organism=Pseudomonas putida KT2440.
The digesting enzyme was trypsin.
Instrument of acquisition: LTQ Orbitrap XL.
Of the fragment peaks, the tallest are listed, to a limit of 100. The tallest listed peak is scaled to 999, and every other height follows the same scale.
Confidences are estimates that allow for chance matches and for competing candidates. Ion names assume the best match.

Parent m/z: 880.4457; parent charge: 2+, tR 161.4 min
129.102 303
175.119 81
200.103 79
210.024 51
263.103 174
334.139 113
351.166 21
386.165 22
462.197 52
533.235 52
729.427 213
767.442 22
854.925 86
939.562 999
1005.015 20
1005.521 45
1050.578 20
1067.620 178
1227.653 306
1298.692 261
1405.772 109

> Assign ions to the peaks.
{"939.562": "y9", "1227.653": "y11", "1298.692": "y12", "729.427": "y7", "1067.620": "y10", "263.103": "b2", "334.139": "b3", "175.119": "y1", "200.103": "internal-AQ", "533.235": "b5", "462.197": "b4", "386.165": "internal-DAQA"}

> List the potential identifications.
  FDAQAC[+57.0215]QPIGAEALLR (very high)

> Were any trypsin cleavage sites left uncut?
None were missed.

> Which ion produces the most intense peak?
The peak at m/z 939.562 belongs to y9, i.e. the last 9 residues (PIGAEALLR), charge 1+.

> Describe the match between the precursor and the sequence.
Error +2.6 ppm vs. calculated m/z 880.4434.